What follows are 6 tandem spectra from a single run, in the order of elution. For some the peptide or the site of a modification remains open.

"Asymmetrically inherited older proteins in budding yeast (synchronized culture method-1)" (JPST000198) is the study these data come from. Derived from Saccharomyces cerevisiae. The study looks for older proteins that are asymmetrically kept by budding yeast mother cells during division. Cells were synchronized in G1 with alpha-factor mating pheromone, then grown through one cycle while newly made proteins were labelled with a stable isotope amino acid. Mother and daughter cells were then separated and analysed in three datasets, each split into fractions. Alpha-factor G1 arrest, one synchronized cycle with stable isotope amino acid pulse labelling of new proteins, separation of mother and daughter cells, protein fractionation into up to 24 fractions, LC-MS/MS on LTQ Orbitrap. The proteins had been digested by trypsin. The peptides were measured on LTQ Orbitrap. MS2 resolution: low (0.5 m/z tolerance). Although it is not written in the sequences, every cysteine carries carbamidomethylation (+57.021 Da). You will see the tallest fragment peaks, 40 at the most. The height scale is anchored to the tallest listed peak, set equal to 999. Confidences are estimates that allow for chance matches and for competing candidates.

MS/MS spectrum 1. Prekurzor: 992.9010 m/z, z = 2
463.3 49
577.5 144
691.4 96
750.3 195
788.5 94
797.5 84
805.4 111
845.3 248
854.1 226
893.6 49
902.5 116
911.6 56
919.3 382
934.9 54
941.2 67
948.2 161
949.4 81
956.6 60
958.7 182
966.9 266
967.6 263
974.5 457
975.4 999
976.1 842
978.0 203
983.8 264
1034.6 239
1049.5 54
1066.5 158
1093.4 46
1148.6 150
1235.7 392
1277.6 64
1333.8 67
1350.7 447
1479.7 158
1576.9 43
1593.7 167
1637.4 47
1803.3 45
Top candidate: MFINEDSNDNNNNDNSK
Reliability: 0.99
Modifications: none
Formula: C77H117N25O35S
Calculated mass: 1983.7865 Da
Observed mass: 1983.787 Da
Identified fragments:
463.3 49 y4
577.5 144 y5
691.4 96 y6
750.3 195 b6
788.5 94 y7-NH3 or y14-H2O++
797.5 84 y14++
805.4 111 y7
845.3 248 none
854.1 226 y15++
893.6 49 none
902.5 116 y8-NH3
911.6 56 none
919.3 382 y8
934.9 54 none
941.2 67 none
948.2 161 none
949.4 81 none
956.6 60 none
958.7 182 none
966.9 266 none
967.6 263 none
974.5 457 none
975.4 999 none
976.1 842 none
978.0 203 none
983.8 264 precursor-H2O++
1034.6 239 y9
1049.5 54 b9-NH3
1066.5 158 b9
1093.4 46 none
1148.6 150 y10
1235.7 392 y11
1277.6 64 b11-NH3
1333.8 67 y12-NH3
1350.7 447 y12
1479.7 158 y13
1576.9 43 y14-NH3
1593.7 167 y14
1637.4 47 none
1803.3 45 none

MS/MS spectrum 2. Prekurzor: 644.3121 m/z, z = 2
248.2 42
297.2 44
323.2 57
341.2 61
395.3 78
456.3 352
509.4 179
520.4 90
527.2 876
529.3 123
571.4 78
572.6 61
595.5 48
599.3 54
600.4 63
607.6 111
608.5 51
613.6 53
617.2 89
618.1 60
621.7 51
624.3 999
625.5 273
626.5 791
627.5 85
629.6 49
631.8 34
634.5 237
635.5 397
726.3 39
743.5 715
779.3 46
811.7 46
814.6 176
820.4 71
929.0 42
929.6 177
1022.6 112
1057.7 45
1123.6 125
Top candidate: unassigned
Observed mass: 1286.610 Da

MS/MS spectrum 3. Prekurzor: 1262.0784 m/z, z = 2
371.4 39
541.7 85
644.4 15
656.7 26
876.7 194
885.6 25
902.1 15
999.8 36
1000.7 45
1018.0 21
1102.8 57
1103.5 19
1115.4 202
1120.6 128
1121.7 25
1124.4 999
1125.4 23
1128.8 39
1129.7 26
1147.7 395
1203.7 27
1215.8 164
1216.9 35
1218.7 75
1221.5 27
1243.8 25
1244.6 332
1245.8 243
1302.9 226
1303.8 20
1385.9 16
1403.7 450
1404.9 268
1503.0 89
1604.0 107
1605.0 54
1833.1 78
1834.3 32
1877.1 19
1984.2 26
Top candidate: FEPDSDTQTVTSSENTQDAVVPR
Reliability: 0.99
Modifications: none
Formula: C104H163N29O44
Calculated mass: 2522.1409 Da
Observed mass: 2522.142 Da
Identified fragments:
371.4 39 y3
541.7 85 y5
644.4 15 none
656.7 26 y6
876.7 194 none
885.6 25 y8
902.1 15 none
999.8 36 y9
1000.7 45 none
1018.0 21 y19++
1102.8 57 b10-H2O
1103.5 19 none
1115.4 202 y21-H2O++
1120.6 128 b10
1121.7 25 b10 isotope
1124.4 999 y21++
1125.4 23 none
1128.8 39 y10
1129.7 26 y10 isotope
1147.7 395 none
1203.7 27 b11-H2O
1215.8 164 y11
1216.9 35 y11 isotope
1218.7 75 none
1221.5 27 none
1243.8 25 none
1244.6 332 none
1245.8 243 none
1302.9 226 y12
1303.8 20 y12 isotope
1385.9 16 y13-H2O
1403.7 450 y13
1404.9 268 none
1503.0 89 y14
1604.0 107 y15
1605.0 54 y15 isotope
1833.1 78 y17
1834.3 32 y17 isotope
1877.1 19 none
1984.2 26 none

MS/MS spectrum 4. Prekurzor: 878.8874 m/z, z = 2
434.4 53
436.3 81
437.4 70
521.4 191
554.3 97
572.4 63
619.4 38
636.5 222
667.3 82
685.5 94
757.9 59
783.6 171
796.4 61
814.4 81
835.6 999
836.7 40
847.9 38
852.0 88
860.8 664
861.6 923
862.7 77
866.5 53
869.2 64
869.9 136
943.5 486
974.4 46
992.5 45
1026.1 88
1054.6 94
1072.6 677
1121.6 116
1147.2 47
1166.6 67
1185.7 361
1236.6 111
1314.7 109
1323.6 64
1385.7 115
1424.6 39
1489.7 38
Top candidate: ELEAEIECFDSTTGR
Reliability: 0.99
Modifications: only the fixed ones
Formula: C72H113N19O30S
Calculated mass: 1755.7621 Da
Observed mass: 1755.760 Da
Identified fragments:
434.4 53 y4
436.3 81 none
437.4 70 none
521.4 191 y5
554.3 97 b5-H2O
572.4 63 b5
619.4 38 y6-NH3
636.5 222 y6
667.3 82 none
685.5 94 b6
757.9 59 y13++
783.6 171 y7
796.4 61 b7-H2O
814.4 81 b7 or y14++
835.6 999 none
836.7 40 none
847.9 38 none
852.0 88 none
860.8 664 none
861.6 923 none
862.7 77 none
866.5 53 none
869.2 64 none
869.9 136 precursor-H2O++
943.5 486 y8
974.4 46 b8
992.5 45 none
1026.1 88 none
1054.6 94 y9-H2O
1072.6 677 y9
1121.6 116 b9
1147.2 47 none
1166.6 67 none
1185.7 361 y10
1236.6 111 b10
1314.7 109 y11
1323.6 64 b11
1385.7 115 y12
1424.6 39 b12
1489.7 38 none

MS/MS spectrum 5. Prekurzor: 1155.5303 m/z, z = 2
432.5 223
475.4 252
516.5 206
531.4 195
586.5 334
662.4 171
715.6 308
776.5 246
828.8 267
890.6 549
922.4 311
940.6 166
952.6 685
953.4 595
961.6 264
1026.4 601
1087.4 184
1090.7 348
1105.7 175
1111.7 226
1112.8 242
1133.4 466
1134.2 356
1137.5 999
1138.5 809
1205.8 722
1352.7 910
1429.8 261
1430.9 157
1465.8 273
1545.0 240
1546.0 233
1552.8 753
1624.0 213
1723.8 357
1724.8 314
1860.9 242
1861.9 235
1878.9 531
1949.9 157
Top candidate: EVEDLTASLFDEANNMVADAR
Reliability: 0.99
Modifications: none
Formula: C96H152N26O38S
Calculated mass: 2309.0482 Da
Observed mass: 2309.046 Da
Identified fragments:
432.5 223 y4
475.4 252 none
516.5 206 none
531.4 195 y5
586.5 334 b5
662.4 171 y6
715.6 308 none
776.5 246 y7
828.8 267 none
890.6 549 y8
922.4 311 none
940.6 166 b9-H2O
952.6 685 none
953.4 595 none
961.6 264 y9
1026.4 601 none
1087.4 184 none
1090.7 348 y10
1105.7 175 b10
1111.7 226 none
1112.8 242 none
1133.4 466 none
1134.2 356 none
1137.5 999 none
1138.5 809 none
1205.8 722 y11
1352.7 910 y12
1429.8 261 none
1430.9 157 none
1465.8 273 y13
1545.0 240 none
1546.0 233 none
1552.8 753 y14
1624.0 213 y15
1723.8 357 none
1724.8 314 none
1860.9 242 b17-H2O
1861.9 235 none
1878.9 531 b17
1949.9 157 b18

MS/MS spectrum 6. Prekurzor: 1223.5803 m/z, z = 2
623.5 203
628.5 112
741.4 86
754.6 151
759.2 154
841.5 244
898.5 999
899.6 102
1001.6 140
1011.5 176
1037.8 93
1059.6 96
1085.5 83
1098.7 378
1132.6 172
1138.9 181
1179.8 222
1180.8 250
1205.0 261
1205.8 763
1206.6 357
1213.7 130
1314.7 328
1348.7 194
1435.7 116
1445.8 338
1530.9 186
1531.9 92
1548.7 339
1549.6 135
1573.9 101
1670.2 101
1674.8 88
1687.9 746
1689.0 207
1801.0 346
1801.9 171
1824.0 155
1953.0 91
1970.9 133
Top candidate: AVSDSSVINQMTDSLGSMFTDIK
Reliability: 0.99
Modifications: none
Formula: C102H168N26O39S2
Calculated mass: 2445.1403 Da
Observed mass: 2445.146 Da
Identified fragments:
623.5 203 y5
628.5 112 b7-H2O
741.4 86 b8-H2O
754.6 151 y6
759.2 154 none
841.5 244 y7
898.5 999 y8
899.6 102 y8 isotope
1001.6 140 b10
1011.5 176 y9
1037.8 93 y19++
1059.6 96 none
1085.5 83 none
1098.7 378 y10
1132.6 172 b11
1138.9 181 y21++
1179.8 222 none
1180.8 250 none
1205.0 261 none
1205.8 763 none
1206.6 357 none
1213.7 130 y11
1314.7 328 y12
1348.7 194 b13
1435.7 116 b14
1445.8 338 y13
1530.9 186 none
1531.9 92 none
1548.7 339 b15
1549.6 135 b15 isotope
1573.9 101 y14
1670.2 101 none
1674.8 88 none
1687.9 746 y15
1689.0 207 y15 isotope
1801.0 346 y16
1801.9 171 y16 isotope
1824.0 155 b18
1953.0 91 b19-H2O
1970.9 133 b19